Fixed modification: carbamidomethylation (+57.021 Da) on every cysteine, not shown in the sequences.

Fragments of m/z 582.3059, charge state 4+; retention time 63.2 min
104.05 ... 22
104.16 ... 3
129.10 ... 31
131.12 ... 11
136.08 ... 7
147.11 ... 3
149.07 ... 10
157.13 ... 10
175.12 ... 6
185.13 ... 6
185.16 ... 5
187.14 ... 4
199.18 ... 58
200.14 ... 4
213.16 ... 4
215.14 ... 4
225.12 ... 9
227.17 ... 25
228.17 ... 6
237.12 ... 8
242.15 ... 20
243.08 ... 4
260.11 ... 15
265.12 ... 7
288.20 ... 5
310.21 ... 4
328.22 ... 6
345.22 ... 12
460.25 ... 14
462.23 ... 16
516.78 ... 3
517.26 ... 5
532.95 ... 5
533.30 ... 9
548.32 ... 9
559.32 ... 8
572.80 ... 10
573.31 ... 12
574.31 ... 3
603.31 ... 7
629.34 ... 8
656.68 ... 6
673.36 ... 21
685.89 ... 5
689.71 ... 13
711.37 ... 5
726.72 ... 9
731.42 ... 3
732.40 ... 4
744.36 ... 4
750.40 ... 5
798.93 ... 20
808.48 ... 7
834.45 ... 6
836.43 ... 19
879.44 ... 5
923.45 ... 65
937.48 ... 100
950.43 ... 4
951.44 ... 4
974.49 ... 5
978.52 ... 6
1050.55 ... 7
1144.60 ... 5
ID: MQVGDKAPEILGINEKGEEIR (prob. 99%)
Modified residues: none
Chemical formula: C99H168N28O34S
Explained intensity: 20%
Taxon: Bacteroides intestinalis
Residues whose order the peaks leave open: G4-K6, G12-I13, N14-K16, G17-E19
Labelled peaks:
104.05 ... 22 (immonium M)
104.16 ... 3 (none)
129.10 ... 31 (none)
131.12 ... 11 (none)
136.08 ... 7 (none)
147.11 ... 3 (none)
149.07 ... 10 (none)
157.13 ... 10 (none)
175.12 ... 6 (y1)
185.13 ... 6 (none)
185.16 ... 5 (none)
187.14 ... 4 (none)
199.18 ... 58 (none)
200.14 ... 4 (none)
213.16 ... 4 (none)
215.14 ... 4 (none)
225.12 ... 9 (none)
227.17 ... 25 (none)
228.17 ... 6 (none)
237.12 ... 8 (none)
242.15 ... 20 (none)
243.08 ... 4 (b2-NH3)
260.11 ... 15 (b2)
265.12 ... 7 (none)
288.20 ... 5 (y2)
310.21 ... 4 (none)
328.22 ... 6 (none)
345.22 ... 12 (none)
460.25 ... 14 (none)
462.23 ... 16 (none)
516.78 ... 3 (none)
517.26 ... 5 (none)
532.95 ... 5 (y14³⁺)
533.30 ... 9 (none)
548.32 ... 9 (none)
559.32 ... 8 (none)
572.80 ... 10 (y10²⁺)
573.31 ... 12 (none)
574.31 ... 3 (none)
603.31 ... 7 (y5)
629.34 ... 8 (y11²⁺)
656.68 ... 6 (y18³⁺)
673.36 ... 21 (none)
685.89 ... 5 (y12²⁺)
689.71 ... 13 (y19³⁺)
711.37 ... 5 (none)
726.72 ... 9 (none)
731.42 ... 3 (none)
732.40 ... 4 (y20³⁺)
744.36 ... 4 (none)
750.40 ... 5 (y13²⁺)
798.93 ... 20 (y14²⁺)
808.48 ... 7 (none)
834.45 ... 6 (y15²⁺)
836.43 ... 19 (none)
879.44 ... 5 (none)
923.45 ... 65 (none)
937.48 ... 100 (none)
950.43 ... 4 (none)
951.44 ... 4 (none)
974.49 ... 5 (y8)
978.52 ... 6 (none)
1050.55 ... 7 (none)
1144.60 ... 5 (y10)

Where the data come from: Digest: trypsin. Run on Orbitrap Exploris 480, fragmented with HCD.